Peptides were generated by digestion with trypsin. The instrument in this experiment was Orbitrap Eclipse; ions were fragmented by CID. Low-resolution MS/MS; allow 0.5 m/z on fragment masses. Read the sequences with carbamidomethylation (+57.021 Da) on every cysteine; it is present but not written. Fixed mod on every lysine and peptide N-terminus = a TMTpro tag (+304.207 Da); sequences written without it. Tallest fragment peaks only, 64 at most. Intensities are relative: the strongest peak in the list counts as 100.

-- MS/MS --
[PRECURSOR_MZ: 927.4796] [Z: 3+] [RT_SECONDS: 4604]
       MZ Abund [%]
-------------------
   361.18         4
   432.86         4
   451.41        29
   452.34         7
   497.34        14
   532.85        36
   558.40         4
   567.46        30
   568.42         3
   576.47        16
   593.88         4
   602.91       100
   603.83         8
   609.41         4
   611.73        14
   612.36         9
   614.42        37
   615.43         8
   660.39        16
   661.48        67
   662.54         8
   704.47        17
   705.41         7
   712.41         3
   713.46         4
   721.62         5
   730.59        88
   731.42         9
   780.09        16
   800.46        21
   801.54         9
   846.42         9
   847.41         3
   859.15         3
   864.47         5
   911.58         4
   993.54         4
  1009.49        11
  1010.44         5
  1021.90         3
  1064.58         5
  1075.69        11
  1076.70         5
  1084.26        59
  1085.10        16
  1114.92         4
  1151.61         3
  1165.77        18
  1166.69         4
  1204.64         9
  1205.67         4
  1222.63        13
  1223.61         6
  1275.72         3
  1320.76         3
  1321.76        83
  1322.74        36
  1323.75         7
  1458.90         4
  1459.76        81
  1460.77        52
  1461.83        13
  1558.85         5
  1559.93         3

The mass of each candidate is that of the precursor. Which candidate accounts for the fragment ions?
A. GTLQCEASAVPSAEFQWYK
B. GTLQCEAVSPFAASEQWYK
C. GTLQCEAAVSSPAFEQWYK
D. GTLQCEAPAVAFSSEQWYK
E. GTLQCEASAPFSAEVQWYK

The answer is A. b and y ions matched to peaks: 20 for A, 9 for B, 15 for C, 9 for D and 15 for E.

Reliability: very strong
Fragment annotation:
451.41 y(1)
452.34 y(1) M+1
497.34 b(6)^2+
532.85 b(7)^2+
558.40 b(3)-18
576.47 b(3)
602.91 b(9)-18^2+ or y(6)^2+
611.73 b(9)^2+
614.42 y(2)
615.43 y(2) M+1
661.48 b(10)^2+
704.47 b(4)
705.41 b(4) M+1
730.59 y(9)^2+
780.09 y(10)^2+ or b(13)-18^2+
800.46 y(3)
801.54 y(3) M+1
846.42 b(5)-18
859.15 y(12)^2+
864.47 b(5)
911.58 y(4)-17
993.54 b(6)
1064.58 b(7)
1075.69 y(5)
1076.70 y(5) M+1
1084.26 b(17)^2+
1151.61 b(8)
1165.77 b(18)^2+
1204.64 y(6)
1205.67 y(6) M+1
1222.63 b(9)
1223.61 b(9) M+1
1275.72 y(7)
1321.76 b(10)
1322.74 b(10) M+1
1459.76 y(9)
1460.77 y(9) M+1